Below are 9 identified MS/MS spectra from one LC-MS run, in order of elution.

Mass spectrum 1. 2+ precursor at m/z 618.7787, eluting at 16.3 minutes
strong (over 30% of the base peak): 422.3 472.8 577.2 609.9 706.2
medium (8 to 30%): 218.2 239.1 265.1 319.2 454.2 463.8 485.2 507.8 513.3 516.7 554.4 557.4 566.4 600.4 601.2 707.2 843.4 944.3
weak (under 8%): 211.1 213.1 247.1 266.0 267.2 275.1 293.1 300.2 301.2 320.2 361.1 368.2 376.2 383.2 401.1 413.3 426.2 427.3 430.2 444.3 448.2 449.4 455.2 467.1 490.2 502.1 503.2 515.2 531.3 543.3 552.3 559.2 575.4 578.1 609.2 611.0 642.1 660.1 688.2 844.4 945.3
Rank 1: EYTHESERVS (very high, 99%)
Calculated mass: 1235.5418 Da | Mass error: +0.8 ppm | Intensity explained: 66% | Bond coverage: 9 of 9 | Protein: Putative sodium/proton-dependent alanine carrier protein YrbD (yrbD, O32060) | Taxon: Bacillus subtilis | Precursor neutral mass: 1235.543 Da
Peaks accounted for: y3 at 361.1; y4 at 490.2; y5 at 577.2; y6 at 706.2; y7 at 843.4; y7^2 at 422.3; y8 at 944.3; y8^2 at 472.8; y9^2 at 554.4; b2 at 293.1; b5 at 660.1; b8^2 at 516.7; b9^2 at 566.4; y5-H2O at 559.2; y6-H2O at 688.2; y8-H2O^2 at 463.8; b2-H2O at 275.1; b4-H2O at 513.3; b5-H2O at 642.1; a2 at 265.1; a4 at 503.2; p-H2O^2 at 609.9; y5 iso1 at 578.1; y6 iso1 at 707.2; y7 iso1 at 844.4; y8 iso1 at 945.3

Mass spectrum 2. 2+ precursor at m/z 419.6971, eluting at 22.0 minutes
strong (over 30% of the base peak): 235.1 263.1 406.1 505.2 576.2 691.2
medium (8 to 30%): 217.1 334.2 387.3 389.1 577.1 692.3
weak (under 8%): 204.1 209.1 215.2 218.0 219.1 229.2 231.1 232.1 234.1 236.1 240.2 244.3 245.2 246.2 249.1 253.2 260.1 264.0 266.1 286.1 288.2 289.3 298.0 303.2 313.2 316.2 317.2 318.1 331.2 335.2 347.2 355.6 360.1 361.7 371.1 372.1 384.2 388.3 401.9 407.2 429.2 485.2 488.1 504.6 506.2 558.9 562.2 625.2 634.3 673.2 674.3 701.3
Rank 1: FDAVC[+57.0215]AR (very high, 99%)
Calculated mass: 837.3803 Da | Mass error: -0.8 ppm | Intensity explained: 74% | Bond coverage: 5 of 6 | Protein: Probable butyrate kinase (buk, P54532) | Taxon: Bacillus subtilis | Precursor neutral mass: 837.380 Da
Peaks accounted for: y2 at 246.2; y3 at 406.1; y4 at 505.2; y5 at 576.2; y6 at 691.2; b2 at 263.1; b3 at 334.2; y2-NH3 at 229.2; y3-NH3 at 389.1; y6-H2O at 673.2; a2 at 235.1; y3 iso1 at 407.2; y4 iso1 at 506.2; y5 iso1 at 577.1; y6 iso1 at 692.3

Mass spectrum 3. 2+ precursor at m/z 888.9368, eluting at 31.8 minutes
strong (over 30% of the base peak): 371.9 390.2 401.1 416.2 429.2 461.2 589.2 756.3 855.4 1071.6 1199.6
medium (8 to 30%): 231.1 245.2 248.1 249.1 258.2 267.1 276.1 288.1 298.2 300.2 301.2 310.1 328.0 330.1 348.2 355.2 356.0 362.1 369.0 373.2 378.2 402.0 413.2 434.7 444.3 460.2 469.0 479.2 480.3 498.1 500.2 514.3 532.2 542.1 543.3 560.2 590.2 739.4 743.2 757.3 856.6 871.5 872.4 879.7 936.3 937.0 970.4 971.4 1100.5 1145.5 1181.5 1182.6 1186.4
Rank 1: VMM[+15.9949]TVQTDVPQDQIR (very high, 98%)
Calculated mass: 1775.8546 Da | Mass error: +2.5 ppm | Intensity explained: 42% | Bond coverage: 10 of 14 | Protein: Chorismate mutase AroH (aroH, P19080) | Taxon: Bacillus subtilis | Precursor neutral mass: 1775.859 Da
Peaks accounted for: y2 at 288.1; y3 at 416.2; y6 at 756.3; y7 at 855.4; y8 at 970.4; y9 at 1071.6; y10 at 1199.6; b2 at 231.1; b3 at 378.2; b4 at 479.2; y4-NH3 at 514.3; y10-NH3 at 1182.6; b4-H2O at 461.2; b5-H2O at 560.2; b10-H2O at 1100.5; y6 iso1 at 757.3; y7 iso1 at 856.6; y8 iso1 at 971.4

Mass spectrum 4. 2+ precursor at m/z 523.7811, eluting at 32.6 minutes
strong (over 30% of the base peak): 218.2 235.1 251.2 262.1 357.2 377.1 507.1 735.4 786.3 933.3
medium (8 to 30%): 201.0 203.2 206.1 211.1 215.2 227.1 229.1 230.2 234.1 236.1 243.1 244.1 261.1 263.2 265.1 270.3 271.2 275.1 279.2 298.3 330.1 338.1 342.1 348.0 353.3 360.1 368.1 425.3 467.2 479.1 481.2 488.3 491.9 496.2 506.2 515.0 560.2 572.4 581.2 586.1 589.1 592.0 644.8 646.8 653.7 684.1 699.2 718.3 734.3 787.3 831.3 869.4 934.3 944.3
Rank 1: IM[+15.9949]SLNDPLK (very high, 99%)
Calculated mass: 1045.5478 Da | Mass error: -0.1 ppm | Intensity explained: 26% | Bond coverage: 5 of 8 | Protein: Tryptophan--tRNA ligase (trpS, P21656) | Taxon: Bacillus subtilis | Precursor neutral mass: 1045.548 Da
Peaks accounted for: y3 at 357.2; y5 at 586.1; y6 at 699.2; y7 at 786.3; y8 at 933.3; y8^2 at 467.2; b2 at 261.1; b3 at 348.0; b3-H2O at 330.1; y2-NH3 or b2-H2O at 243.1; p-H2O^2 at 515.0; y8 iso1 at 934.3

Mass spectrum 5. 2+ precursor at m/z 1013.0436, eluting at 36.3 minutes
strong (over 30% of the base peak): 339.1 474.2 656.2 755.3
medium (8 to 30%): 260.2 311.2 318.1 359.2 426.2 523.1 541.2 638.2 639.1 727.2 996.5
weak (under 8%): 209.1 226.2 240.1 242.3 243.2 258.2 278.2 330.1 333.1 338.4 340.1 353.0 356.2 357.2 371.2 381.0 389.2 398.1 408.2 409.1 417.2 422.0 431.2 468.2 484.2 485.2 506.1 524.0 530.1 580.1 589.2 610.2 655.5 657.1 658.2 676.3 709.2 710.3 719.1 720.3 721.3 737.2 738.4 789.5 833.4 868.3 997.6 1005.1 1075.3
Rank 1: EQLNKPLQIQNPSSGIMK (high, 90%)
Calculated mass: 2024.0725 Da | Mass error: +0.1 ppm | Intensity explained: 10% | Bond coverage: 5 of 17 | Protein: Protein DinB (dinB, Q02886) | Taxon: Bacillus subtilis | Precursor neutral mass: 2024.073 Da
Peaks accounted for: y2 at 278.2; y8 at 833.4; b2 at 258.2; b3 at 371.2; b4 at 485.2; y2-H2O at 260.2; y4-NH3 at 431.2; b2-H2O at 240.1; b3-H2O at 353.0; b4-NH3 at 468.2

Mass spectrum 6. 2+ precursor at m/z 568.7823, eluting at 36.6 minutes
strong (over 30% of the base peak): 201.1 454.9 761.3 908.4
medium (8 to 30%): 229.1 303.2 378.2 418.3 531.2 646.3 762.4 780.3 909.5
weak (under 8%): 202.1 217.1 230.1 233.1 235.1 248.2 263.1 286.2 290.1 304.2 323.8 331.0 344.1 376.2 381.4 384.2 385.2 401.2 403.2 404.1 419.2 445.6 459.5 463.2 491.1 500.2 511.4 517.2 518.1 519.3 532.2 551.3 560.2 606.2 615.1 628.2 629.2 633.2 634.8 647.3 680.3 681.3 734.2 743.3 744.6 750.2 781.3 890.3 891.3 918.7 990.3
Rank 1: DIFDDIDRK (very high, 99%)
Calculated mass: 1135.5510 Da | Mass error: -0.8 ppm | Intensity explained: 78% | Bond coverage: 7 of 8 | Protein: Putative lipoprotein YvcA (yvcA, O06965) | Taxon: Bacillus subtilis | Precursor neutral mass: 1135.550 Da
Peaks accounted for: y2 at 303.2; y3 at 418.3; y4 at 531.2; y5 at 646.3; y5^2 at 323.8; y6 at 761.3; y6^2 at 381.4; y7 at 908.4; y7^2 at 454.9; y8^2 at 511.4; b2 at 229.1; b3 at 376.2; b5 at 606.2; y2-NH3 at 286.2; y5-H2O at 628.2; y6-H2O at 743.3; y7-H2O at 890.3; a2 at 201.1; y3 iso1 at 419.2; y4 iso1 at 532.2; y5 iso1 at 647.3; y6 iso1 at 762.4; y7 iso1 at 909.5

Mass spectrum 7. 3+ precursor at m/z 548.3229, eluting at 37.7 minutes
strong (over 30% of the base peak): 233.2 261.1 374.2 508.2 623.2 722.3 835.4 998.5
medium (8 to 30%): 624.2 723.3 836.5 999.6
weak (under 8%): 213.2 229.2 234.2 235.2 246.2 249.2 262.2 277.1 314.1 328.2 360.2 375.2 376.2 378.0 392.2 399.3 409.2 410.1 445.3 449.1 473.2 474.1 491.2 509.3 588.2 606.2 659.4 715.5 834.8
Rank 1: VILGSSAVSNPPFVKK (high, 90%)
Calculated mass: 1641.9454 Da | Mass error: +0.9 ppm | Intensity explained: 24% | Bond coverage: 4 of 15 | Protein: 1-(5-phosphoribosyl)-5-[(5-phosphoribosylamino)methylideneamino] imidazole-4-carboxamide isomerase (hisA, O35006) | Taxon: Bacillus subtilis | Precursor neutral mass: 1641.947 Da
Peaks accounted for: y3 at 374.2; y4^2 at 261.1; y9^2 at 508.2; y11^3 at 392.2; y3 iso1 at 375.2

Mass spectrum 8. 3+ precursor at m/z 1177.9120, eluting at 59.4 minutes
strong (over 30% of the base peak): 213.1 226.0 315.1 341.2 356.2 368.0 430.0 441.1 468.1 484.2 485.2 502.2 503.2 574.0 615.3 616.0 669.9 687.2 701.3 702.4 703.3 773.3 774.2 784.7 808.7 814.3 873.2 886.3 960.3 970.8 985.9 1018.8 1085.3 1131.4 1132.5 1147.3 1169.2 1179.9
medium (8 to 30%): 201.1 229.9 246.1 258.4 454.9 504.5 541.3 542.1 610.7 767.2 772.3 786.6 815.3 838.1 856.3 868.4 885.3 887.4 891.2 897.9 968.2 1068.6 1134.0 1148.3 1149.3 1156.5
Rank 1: TVPQGMSALLAFNPDQEAEANEANM[+15.9949]LSAIQQVK (high, 85%)
Calculated mass: 3530.7021 Da | Mass error: +3.4 ppm | Intensity explained: 22% | Bond coverage: 8 of 32 | Protein: Protein YloV (yloV, O34751) | Taxon: Bacillus subtilis | Precursor neutral mass: 3530.714 Da
Peaks accounted for: y2 at 246.1; y4 at 502.2; y5 at 615.3; y7 at 773.3; b2 at 201.1; b7 at 701.3; b8 at 772.3; b9 at 885.3; y3-H2O at 356.2; y4-H2O at 484.2; b17-H2O^2 at 891.2; b9-NH3 or y8-H2O at 868.4; b7 iso1 at 702.4

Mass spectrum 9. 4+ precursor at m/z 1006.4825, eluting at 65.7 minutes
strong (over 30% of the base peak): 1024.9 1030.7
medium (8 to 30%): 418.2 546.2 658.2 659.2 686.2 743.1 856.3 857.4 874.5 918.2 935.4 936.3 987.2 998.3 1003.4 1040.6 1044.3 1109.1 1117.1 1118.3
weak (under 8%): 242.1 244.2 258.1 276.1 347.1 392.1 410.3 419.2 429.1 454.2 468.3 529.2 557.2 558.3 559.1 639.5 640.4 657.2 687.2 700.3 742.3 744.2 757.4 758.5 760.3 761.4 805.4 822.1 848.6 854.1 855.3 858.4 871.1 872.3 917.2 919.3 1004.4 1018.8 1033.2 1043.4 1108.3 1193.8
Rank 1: GM[+15.9949]ANEGVFLPPSQFEGLFLSTAHTDEDIENTIQAAEK (high, 90%)
Calculated mass: 4021.8891 Da | Mass error: +2.9 ppm | Intensity explained: 31% | Bond coverage: 10 of 36 | Protein: Glutamate-1-semialdehyde 2,1-aminomutase (hemL, P30949) | Taxon: Bacillus subtilis | Precursor neutral mass: 4021.901 Da
Peaks accounted for: y3 at 347.1; y4 at 418.2; y5 at 546.2; y6 at 659.2; y7 at 760.3; y8 at 874.5; y9 at 1003.4; y18^2 at 987.2; y19^2 at 1043.4; b9 at 935.4; y5-NH3 at 529.2; y7-H2O at 742.3; b6-NH3 at 559.1; b7-H2O at 657.2; b7-NH3 at 658.2; y15^2 or y8-NH3 at 857.4; y20^2 or y30^3 at 1117.1; y4 iso1 at 419.2; y7 iso1 at 761.4; b9 iso1 at 936.3

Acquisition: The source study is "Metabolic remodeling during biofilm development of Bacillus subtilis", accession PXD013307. Organism(s): Bacillus subtilis subsp. subtilis NCIB 3610 = ATCC 6051 = DSM 10. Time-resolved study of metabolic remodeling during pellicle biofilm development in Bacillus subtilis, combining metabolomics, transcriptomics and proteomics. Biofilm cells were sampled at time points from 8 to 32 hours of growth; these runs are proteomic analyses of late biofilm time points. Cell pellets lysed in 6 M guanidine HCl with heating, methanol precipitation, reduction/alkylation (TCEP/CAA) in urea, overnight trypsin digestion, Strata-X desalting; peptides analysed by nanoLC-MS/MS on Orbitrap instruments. The sample: strain: NCIB 3610; material: pellicle biofilm cells; time: 28 h. Protein digestion was performed with trypsin. MS2 fragmentation method: HCD. The fragment scans are low resolution (about ±0.5 m/z).